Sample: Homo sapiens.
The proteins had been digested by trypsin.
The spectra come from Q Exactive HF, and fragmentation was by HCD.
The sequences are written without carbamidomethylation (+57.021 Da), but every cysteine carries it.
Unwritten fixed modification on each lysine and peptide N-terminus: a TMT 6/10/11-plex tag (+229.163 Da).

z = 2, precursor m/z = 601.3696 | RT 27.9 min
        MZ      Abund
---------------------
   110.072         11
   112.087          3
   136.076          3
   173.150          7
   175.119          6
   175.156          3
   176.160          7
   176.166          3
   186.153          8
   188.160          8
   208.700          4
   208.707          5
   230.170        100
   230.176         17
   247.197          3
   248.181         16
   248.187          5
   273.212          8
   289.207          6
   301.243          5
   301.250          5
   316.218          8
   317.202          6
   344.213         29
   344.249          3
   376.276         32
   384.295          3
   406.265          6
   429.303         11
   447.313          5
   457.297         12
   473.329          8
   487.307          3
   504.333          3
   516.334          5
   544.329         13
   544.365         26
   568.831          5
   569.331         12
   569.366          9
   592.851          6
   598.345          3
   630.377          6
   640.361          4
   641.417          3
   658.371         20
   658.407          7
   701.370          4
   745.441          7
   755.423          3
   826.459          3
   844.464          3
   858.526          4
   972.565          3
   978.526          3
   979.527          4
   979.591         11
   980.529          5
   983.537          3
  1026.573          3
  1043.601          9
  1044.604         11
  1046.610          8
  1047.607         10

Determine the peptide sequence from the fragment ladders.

The neutral mass calculated from the precursor m/z 601.3696 and charge 2+ is 1200.725 Da.

Starting from water plus a proton (19.018), the y series reads from the C-terminus:
y1 376.276: +357.258 = K(+229.16)
y2 447.313: +71.037 = A
y3 544.365: +97.052 = P
y4 658.407: +114.042 = N
y5 745.441: +87.034 = S
y6 858.526: +113.085 = L/I
Delta mass, final y ion to intact peptide (MH+): 343.21 = N with the terminal +229.16

b series (read from the N-terminus; start 1.007, a proton):
b1 344.213: +343.206 = N with the terminal +229.16
b2 457.297: +113.084 = L/I
b3 544.329: +87.032 = S
b4 658.371: +114.042 = N
b5 755.423: +97.052 = P
b6 826.459: +71.036 = A
The last b ion falls 357.26 short of MH+ minus water, which corresponds to K(+229.16)

Assigned peptide NLSNPAK, theoretical mass 1200.723 Da. Note that the steps do not separate L from I.

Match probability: 0.99
Fragment matches:
230.170 cleaved tag
316.218 a1
344.213 b1
376.276 y1
429.303 a2
447.313 y2
457.297 b2
516.334 a3
544.329 b3
544.365 y3
592.851 precursor-17(2+)
630.377 a4
640.361 b4-18
658.371 b4
658.407 y4
745.441 y5
755.423 b5
826.459 b6
858.526 y6